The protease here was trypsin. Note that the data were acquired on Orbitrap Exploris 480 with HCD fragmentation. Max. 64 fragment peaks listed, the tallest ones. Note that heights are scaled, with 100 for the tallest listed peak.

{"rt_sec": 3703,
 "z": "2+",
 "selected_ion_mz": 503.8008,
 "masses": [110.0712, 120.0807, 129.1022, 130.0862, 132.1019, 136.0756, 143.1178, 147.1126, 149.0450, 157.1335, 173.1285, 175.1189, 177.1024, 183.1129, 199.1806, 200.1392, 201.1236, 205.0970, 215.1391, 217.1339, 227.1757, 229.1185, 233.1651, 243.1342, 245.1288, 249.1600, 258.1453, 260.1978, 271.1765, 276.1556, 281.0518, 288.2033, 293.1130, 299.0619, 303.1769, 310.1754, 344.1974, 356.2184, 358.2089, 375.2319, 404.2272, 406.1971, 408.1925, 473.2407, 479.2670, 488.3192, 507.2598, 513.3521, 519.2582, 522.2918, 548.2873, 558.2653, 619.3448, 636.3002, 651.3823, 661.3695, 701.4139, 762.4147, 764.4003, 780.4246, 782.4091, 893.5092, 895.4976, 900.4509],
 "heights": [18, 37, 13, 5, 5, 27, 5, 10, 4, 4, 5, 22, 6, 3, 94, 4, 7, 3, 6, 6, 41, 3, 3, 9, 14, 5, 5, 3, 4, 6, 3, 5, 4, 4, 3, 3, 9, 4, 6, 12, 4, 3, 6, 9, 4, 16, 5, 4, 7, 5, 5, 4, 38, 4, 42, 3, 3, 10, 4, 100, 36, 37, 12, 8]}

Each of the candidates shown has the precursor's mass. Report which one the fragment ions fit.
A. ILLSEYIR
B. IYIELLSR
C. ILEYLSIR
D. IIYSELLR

Choose C, ILEYLSIR. Tally of matched b and y ions: 5 for A, 4 for B, 9 for C and 5 for D.

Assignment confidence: high, 99%
Identified fragments: 136.08: immonium Y, 173.13: internal-LS-CO, 175.12: y1, 183.11: internal-LS-H2O, 199.18: a2, 201.12: internal-LS, 215.14: internal-LE-CO, 227.18: b2, 243.13: internal-LE, 271.18: y2-NH3, 288.20: y2, 293.11: internal-EY, 356.22: b3, 358.21: y3-NH3, 375.23: y3, 406.20: internal-LEY, 488.32: y4, 651.38: y5, 762.41: y6-H2O, 780.42: y6, 893.51: y7